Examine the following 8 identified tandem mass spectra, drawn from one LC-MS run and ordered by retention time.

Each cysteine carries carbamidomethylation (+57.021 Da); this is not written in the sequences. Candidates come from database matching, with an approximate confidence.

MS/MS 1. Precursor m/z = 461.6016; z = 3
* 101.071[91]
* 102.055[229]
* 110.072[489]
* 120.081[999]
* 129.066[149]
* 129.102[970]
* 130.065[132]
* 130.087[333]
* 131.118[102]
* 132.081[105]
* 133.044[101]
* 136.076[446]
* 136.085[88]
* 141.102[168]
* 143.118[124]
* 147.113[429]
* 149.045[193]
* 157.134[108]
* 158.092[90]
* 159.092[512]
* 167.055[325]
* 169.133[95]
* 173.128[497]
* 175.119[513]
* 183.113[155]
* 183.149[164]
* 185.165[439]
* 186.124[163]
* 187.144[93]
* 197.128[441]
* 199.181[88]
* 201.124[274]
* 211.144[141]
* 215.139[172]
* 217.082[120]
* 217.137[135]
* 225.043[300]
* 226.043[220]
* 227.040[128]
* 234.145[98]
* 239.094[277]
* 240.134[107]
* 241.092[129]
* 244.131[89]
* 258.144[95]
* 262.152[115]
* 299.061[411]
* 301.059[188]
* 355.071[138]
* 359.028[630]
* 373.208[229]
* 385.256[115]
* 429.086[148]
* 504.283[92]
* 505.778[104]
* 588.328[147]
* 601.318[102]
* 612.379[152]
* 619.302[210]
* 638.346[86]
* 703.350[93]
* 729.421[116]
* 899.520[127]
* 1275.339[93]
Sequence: EIIQGLKDLPEK (probable)
Modifications: none
Mass error: +0.9 ppm
Cleavages seen: 5 of 11
Protein's organism: Elysia crispata
Fragment assignments:
* 101.071[91] <Q immonium>
* 102.055[229] <a1>
* 110.072[489] <none>
* 120.081[999] <none>
* 129.066[149] <none>
* 129.102[970] <y1-H2O>
* 130.065[132] <none>
* 130.087[333] <y1-NH3>
* 131.118[102] <none>
* 132.081[105] <none>
* 133.044[101] <none>
* 136.076[446] <none>
* 136.085[88] <none>
* 141.102[168] <none>
* 143.118[124] <none>
* 147.113[429] <y1>
* 149.045[193] <none>
* 157.134[108] <none>
* 158.092[90] <none>
* 159.092[512] <none>
* 167.055[325] <none>
* 169.133[95] <none>
* 173.128[497] <none>
* 175.119[513] <none>
* 183.113[155] <none>
* 183.149[164] <none>
* 185.165[439] <none>
* 186.124[163] <none>
* 187.144[93] <none>
* 197.128[441] <none>
* 199.181[88] <none>
* 201.124[274] <none>
* 211.144[141] <none>
* 215.139[172] <a2>
* 217.082[120] <none>
* 217.137[135] <none>
* 225.043[300] <none>
* 226.043[220] <none>
* 227.040[128] <none>
* 234.145[98] <none>
* 239.094[277] <none>
* 240.134[107] <none>
* 241.092[129] <none>
* 244.131[89] <none>
* 258.144[95] <y2-H2O>
* 262.152[115] <none>
* 299.061[411] <none>
* 301.059[188] <none>
* 355.071[138] <none>
* 359.028[630] <none>
* 373.208[229] <y3>
* 385.256[115] <none>
* 429.086[148] <none>
* 504.283[92] <none>
* 505.778[104] <y9-NH3++>
* 588.328[147] <none>
* 601.318[102] <y5>
* 612.379[152] <none>
* 619.302[210] <none>
* 638.346[86] <none>
* 703.350[93] <none>
* 729.421[116] <y6>
* 899.520[127] <y8>
* 1275.339[93] <none>

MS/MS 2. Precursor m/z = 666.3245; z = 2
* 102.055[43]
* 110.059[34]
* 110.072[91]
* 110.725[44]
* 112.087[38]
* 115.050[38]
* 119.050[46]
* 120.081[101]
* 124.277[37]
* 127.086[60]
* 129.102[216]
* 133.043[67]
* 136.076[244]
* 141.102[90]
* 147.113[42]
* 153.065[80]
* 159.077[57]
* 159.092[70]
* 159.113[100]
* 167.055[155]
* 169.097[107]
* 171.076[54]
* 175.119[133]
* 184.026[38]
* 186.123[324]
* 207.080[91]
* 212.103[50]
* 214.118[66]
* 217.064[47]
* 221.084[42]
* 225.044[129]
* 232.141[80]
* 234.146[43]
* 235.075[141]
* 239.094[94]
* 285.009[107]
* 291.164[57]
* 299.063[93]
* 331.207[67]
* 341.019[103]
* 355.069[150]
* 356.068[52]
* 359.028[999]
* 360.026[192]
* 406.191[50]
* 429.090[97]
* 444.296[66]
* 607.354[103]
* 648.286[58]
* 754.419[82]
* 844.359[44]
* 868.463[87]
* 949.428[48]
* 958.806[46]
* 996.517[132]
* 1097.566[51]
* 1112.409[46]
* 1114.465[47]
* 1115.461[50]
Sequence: M[Oxidation]STGANFYIVGR (secure)
Modifications: oxidation on M1
Mass error: +0.4 ppm
Cleavages seen: 9 of 11
Protein's organism: Elysia crispata
Fragment assignments:
* 102.055[43] <none>
* 110.059[34] <none>
* 110.072[91] <none>
* 110.725[44] <none>
* 112.087[38] <R-NH3 immonium>
* 115.050[38] <none>
* 119.050[46] <none>
* 120.081[101] <F immonium>
* 124.277[37] <none>
* 127.086[60] <none>
* 129.102[216] <none>
* 133.043[67] <none>
* 136.076[244] <Y immonium>
* 141.102[90] <none>
* 147.113[42] <none>
* 153.065[80] <none>
* 159.077[57] <none>
* 159.092[70] <none>
* 159.113[100] <none>
* 167.055[155] <none>
* 169.097[107] <none>
* 171.076[54] <b2-CH4SO>
* 175.119[133] <y1>
* 184.026[38] <none>
* 186.123[324] <none>
* 207.080[91] <a2>
* 212.103[50] <none>
* 214.118[66] <none>
* 217.064[47] <b2-H2O>
* 221.084[42] <none>
* 225.044[129] <none>
* 232.141[80] <y2>
* 234.146[43] <none>
* 235.075[141] <b2>
* 239.094[94] <none>
* 285.009[107] <none>
* 291.164[57] <none>
* 299.063[93] <none>
* 331.207[67] <y3>
* 341.019[103] <none>
* 355.069[150] <none>
* 356.068[52] <none>
* 359.028[999] <none>
* 360.026[192] <none>
* 406.191[50] <none>
* 429.090[97] <none>
* 444.296[66] <y4>
* 607.354[103] <y5>
* 648.286[58] <none>
* 754.419[82] <y6>
* 844.359[44] <none>
* 868.463[87] <y7>
* 949.428[48] <none>
* 958.806[46] <none>
* 996.517[132] <y9>
* 1097.566[51] <y10>
* 1112.409[46] <none>
* 1114.465[47] <none>
* 1115.461[50] <none>

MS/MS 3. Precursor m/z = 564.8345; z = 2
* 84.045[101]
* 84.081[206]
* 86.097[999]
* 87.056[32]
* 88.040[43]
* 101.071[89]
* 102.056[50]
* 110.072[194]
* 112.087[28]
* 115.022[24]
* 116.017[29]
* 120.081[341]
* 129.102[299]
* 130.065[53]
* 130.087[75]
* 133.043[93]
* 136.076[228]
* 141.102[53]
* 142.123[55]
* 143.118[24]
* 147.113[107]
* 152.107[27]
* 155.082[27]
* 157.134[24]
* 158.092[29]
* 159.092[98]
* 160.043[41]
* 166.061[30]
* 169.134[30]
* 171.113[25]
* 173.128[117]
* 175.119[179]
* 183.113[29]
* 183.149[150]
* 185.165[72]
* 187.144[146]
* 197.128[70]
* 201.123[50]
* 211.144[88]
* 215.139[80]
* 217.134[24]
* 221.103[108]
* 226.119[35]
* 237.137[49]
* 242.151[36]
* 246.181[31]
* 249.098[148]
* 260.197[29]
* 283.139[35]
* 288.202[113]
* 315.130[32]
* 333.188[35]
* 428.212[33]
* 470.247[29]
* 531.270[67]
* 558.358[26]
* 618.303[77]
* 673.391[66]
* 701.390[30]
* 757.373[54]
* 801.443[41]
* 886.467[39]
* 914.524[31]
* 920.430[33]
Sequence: LTLQDAQLVK (secure)
Modifications: none
Mass error: -0.5 ppm
Cleavages seen: 6 of 9
Protein's organism: Elysia crispata
Fragment assignments:
* 84.045[101] <Q-NH3 immonium>
* 84.081[206] <K-NH3 immonium>
* 86.097[999] <L/I immonium>
* 87.056[32] <none>
* 88.040[43] <D immonium>
* 101.071[89] <Q immonium>
* 102.056[50] <none>
* 110.072[194] <none>
* 112.087[28] <none>
* 115.022[24] <none>
* 116.017[29] <none>
* 120.081[341] <none>
* 129.102[299] <y1-H2O>
* 130.065[53] <none>
* 130.087[75] <y1-NH3>
* 133.043[93] <none>
* 136.076[228] <none>
* 141.102[53] <none>
* 142.123[55] <none>
* 143.118[24] <none>
* 147.113[107] <y1>
* 152.107[27] <none>
* 155.082[27] <none>
* 157.134[24] <none>
* 158.092[29] <none>
* 159.092[98] <none>
* 160.043[41] <none>
* 166.061[30] <none>
* 169.134[30] <none>
* 171.113[25] <none>
* 173.128[117] <none>
* 175.119[179] <none>
* 183.113[29] <none>
* 183.149[150] <none>
* 185.165[72] <none>
* 187.144[146] <a2>
* 197.128[70] <b2-H2O>
* 201.123[50] <none>
* 211.144[88] <none>
* 215.139[80] <b2>
* 217.134[24] <none>
* 221.103[108] <none>
* 226.119[35] <none>
* 237.137[49] <none>
* 242.151[36] <none>
* 246.181[31] <y2>
* 249.098[148] <none>
* 260.197[29] <none>
* 283.139[35] <none>
* 288.202[113] <none>
* 315.130[32] <int. QDA>
* 333.188[35] <none>
* 428.212[33] <int. LQDA>
* 470.247[29] <none>
* 531.270[67] <none>
* 558.358[26] <y5>
* 618.303[77] <none>
* 673.391[66] <y6>
* 701.390[30] <none>
* 757.373[54] <none>
* 801.443[41] <y7>
* 886.467[39] <none>
* 914.524[31] <y8>
* 920.430[33] <none>

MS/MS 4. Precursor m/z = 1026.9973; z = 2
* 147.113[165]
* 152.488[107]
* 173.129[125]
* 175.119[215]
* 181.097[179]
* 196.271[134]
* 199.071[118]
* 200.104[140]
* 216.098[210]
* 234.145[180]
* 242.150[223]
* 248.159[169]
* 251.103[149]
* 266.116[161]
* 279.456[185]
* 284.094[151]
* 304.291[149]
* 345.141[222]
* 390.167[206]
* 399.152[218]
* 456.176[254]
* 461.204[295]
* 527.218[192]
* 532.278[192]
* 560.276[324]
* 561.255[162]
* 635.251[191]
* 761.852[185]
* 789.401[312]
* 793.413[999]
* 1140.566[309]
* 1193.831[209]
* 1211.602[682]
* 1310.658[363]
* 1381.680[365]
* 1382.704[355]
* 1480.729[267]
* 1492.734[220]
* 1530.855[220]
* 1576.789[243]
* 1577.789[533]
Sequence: TNEAGAQAVAEAFPEYAVSK (probable)
Modifications: none
Mass error: +0.0 ppm
Cleavages seen: 9 of 19
Protein's organism: Elysia crispata
Fragment assignments:
* 147.113[165] <y1>
* 152.488[107] <none>
* 173.129[125] <none>
* 175.119[215] <none>
* 181.097[179] <none>
* 196.271[134] <none>
* 199.071[118] <b2-NH3>
* 200.104[140] <int. AQ>
* 216.098[210] <b2>
* 234.145[180] <y2>
* 242.150[223] <int. AVA>
* 248.159[169] <none>
* 251.103[149] <none>
* 266.116[161] <none>
* 279.456[185] <none>
* 284.094[151] <none>
* 304.291[149] <none>
* 345.141[222] <b3>
* 390.167[206] <int. PEY>
* 399.152[218] <b4-NH3>
* 456.176[254] <b5-NH3>
* 461.204[295] <int. PEYA>
* 527.218[192] <b6-NH3>
* 532.278[192] <none>
* 560.276[324] <int. PEYAV>
* 561.255[162] <none>
* 635.251[191] <none>
* 761.852[185] <none>
* 789.401[312] <none>
* 793.413[999] <y7>
* 1140.566[309] <y10>
* 1193.831[209] <none>
* 1211.602[682] <y11>
* 1310.658[363] <y12>
* 1381.680[365] <y13>
* 1382.704[355] <none>
* 1480.729[267] <none>
* 1492.734[220] <y14-NH3>
* 1530.855[220] <none>
* 1576.789[243] <none>
* 1577.789[533] <none>

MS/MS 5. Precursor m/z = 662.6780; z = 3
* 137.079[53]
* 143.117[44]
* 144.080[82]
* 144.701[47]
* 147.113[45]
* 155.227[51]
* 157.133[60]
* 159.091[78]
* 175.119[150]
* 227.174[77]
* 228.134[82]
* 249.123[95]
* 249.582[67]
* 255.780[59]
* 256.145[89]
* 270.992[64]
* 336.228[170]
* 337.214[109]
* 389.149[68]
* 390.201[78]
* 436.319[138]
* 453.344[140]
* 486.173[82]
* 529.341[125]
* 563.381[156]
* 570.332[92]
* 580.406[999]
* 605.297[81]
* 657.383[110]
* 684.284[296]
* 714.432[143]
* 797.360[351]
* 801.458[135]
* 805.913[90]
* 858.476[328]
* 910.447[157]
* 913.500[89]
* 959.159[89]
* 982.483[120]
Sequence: HGWSTDLLAFGSGGALLQR (probable)
Modifications: none
Mass error: +0.1 ppm
Cleavages seen: 8 of 18
Protein's organism: Elysia crispata
Fragment assignments:
* 137.079[53] <none>
* 143.117[44] <none>
* 144.080[82] <none>
* 144.701[47] <none>
* 147.113[45] <none>
* 155.227[51] <none>
* 157.133[60] <none>
* 159.091[78] <W immonium>
* 175.119[150] <y1>
* 227.174[77] <none>
* 228.134[82] <none>
* 249.123[95] <none>
* 249.582[67] <none>
* 255.780[59] <none>
* 256.145[89] <none>
* 270.992[64] <none>
* 336.228[170] <none>
* 337.214[109] <none>
* 389.149[68] <none>
* 390.201[78] <none>
* 436.319[138] <none>
* 453.344[140] <none>
* 486.173[82] <none>
* 529.341[125] <y4>
* 563.381[156] <none>
* 570.332[92] <none>
* 580.406[999] <none>
* 605.297[81] <none>
* 657.383[110] <none>
* 684.284[296] <b6>
* 714.432[143] <y7>
* 797.360[351] <b7>
* 801.458[135] <y8>
* 805.913[90] <none>
* 858.476[328] <y9>
* 910.447[157] <b8>
* 913.500[89] <none>
* 959.159[89] <none>
* 982.483[120] <none>

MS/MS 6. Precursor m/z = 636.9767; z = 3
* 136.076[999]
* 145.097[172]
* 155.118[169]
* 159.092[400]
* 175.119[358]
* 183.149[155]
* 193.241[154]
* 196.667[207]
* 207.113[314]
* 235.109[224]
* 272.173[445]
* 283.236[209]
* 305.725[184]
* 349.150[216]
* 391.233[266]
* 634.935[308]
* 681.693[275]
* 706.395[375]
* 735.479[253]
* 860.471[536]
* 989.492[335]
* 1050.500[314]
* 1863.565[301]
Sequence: TAGDEWLFEGPGTYIPR (probable)
Modifications: none
Mass error: +1.5 ppm
Cleavages seen: 5 of 16
Protein's organism: Elysia crispata
Fragment assignments:
* 136.076[999] <Y immonium>
* 145.097[172] <a2>
* 155.118[169] <none>
* 159.092[400] <W immonium>
* 175.119[358] <y1>
* 183.149[155] <none>
* 193.241[154] <none>
* 196.667[207] <none>
* 207.113[314] <none>
* 235.109[224] <none>
* 272.173[445] <y2>
* 283.236[209] <none>
* 305.725[184] <none>
* 349.150[216] <none>
* 391.233[266] <none>
* 634.935[308] <none>
* 681.693[275] <none>
* 706.395[375] <y6>
* 735.479[253] <none>
* 860.471[536] <y8>
* 989.492[335] <y9>
* 1050.500[314] <none>
* 1863.565[301] <none>

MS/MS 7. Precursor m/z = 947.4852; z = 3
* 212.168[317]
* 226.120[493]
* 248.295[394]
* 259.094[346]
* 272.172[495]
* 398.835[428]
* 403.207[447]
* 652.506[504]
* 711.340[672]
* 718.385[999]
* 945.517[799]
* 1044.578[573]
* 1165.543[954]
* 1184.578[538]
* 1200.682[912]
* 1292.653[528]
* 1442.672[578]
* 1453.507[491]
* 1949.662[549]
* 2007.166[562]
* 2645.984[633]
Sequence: ETETHIPNVYEEVVGVVNITTLNNR (probable)
Modifications: none
Mass error: -0.5 ppm
Cleavages seen: 8 of 24
Protein's organism: Elysia crispata
Fragment assignments:
* 212.168[317] <none>
* 226.120[493] <none>
* 248.295[394] <none>
* 259.094[346] <int. EE>
* 272.172[495] <none>
* 398.835[428] <none>
* 403.207[447] <y3>
* 652.506[504] <none>
* 711.340[672] <b6>
* 718.385[999] <y6>
* 945.517[799] <y8>
* 1044.578[573] <y9>
* 1165.543[954] <none>
* 1184.578[538] <b10>
* 1200.682[912] <y11>
* 1292.653[528] <none>
* 1442.672[578] <b12>
* 1453.507[491] <none>
* 1949.662[549] <none>
* 2007.166[562] <none>
* 2645.984[633] <none>

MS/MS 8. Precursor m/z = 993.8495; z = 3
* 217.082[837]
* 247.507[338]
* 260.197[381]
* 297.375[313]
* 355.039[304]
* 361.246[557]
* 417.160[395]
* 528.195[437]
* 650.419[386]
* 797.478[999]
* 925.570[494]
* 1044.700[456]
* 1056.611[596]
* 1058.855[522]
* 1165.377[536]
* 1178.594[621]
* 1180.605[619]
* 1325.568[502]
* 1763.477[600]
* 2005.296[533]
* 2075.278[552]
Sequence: SEEAEFYKDLLDQLELMKPEPITIK (probable)
Modifications: none
Mass error: +2.3 ppm
Cleavages seen: 7 of 24
Protein's organism: Elysia crispata
Fragment assignments:
* 217.082[837] <b2>
* 247.507[338] <none>
* 260.197[381] <y2>
* 297.375[313] <none>
* 355.039[304] <none>
* 361.246[557] <y3>
* 417.160[395] <b4>
* 528.195[437] <b5-H2O>
* 650.419[386] <none>
* 797.478[999] <y7>
* 925.570[494] <y8>
* 1044.700[456] <none>
* 1056.611[596] <y9>
* 1058.855[522] <none>
* 1165.377[536] <none>
* 1178.594[621] <none>
* 1180.605[619] <none>
* 1325.568[502] <none>
* 1763.477[600] <none>
* 2005.296[533] <none>
* 2075.278[552] <none>

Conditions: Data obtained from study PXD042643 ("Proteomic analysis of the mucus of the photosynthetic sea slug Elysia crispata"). In terms of species, the sample is from Elysia crispata. Mucus extracted in Tris/urea/SDS buffer, reduced, alkylated, acetone-precipitated; SDS-PAGE, in-gel trypsin digestion; nanoLC (EASY-Spray C18, 120 min gradient) on Q Exactive Orbitrap MS/MS. For digestion, trypsin was used. Spectra from Q Exactive, fragmentation method HCD.